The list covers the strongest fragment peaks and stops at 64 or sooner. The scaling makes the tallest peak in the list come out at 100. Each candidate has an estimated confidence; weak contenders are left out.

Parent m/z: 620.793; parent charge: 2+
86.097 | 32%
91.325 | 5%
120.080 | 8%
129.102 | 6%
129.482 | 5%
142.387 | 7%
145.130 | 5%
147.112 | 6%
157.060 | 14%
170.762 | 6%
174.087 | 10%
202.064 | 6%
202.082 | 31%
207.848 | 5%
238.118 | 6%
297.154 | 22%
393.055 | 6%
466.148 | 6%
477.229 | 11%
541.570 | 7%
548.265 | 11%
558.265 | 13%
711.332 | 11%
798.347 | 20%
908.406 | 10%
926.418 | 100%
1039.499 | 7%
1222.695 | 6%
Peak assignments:
86.097 → L/I immonium
129.102 → y1-H2O
147.112 → y1
174.087 → a2
202.082 → b2
297.154 → b3-H2O
477.229 → y4
548.265 → y5
711.332 → y6
908.406 → y9-H2O
926.418 → y9
1039.499 → y10
Putative peptide: NSIGASYANTDK [firm, 99%]
Modified residues: none
Monoisotopic mass: 1239.5731 Da
Cleavages seen: 6 of 11
Precursor neutral mass: 1239.571 Da
Order taken from the database: N1-S2, G4-S6, N9-D11

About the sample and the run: Organism(s): Flavobacterium johnsoniae. Experimental condition: strain: CJ1827 (streptomycin-resistant derivative of ATCC 17061); material: cell lysate; medium: Casitone Yeast Extract (CYE); extract: anti-GFP co-immunoprecipitation after DSSO cross-linking. Proteolytic enzyme: trypsin. Acquired on Q Exactive Plus. The peak lists were processed by MaxQuant, which moves fragments of known charge to their 1+ m/z.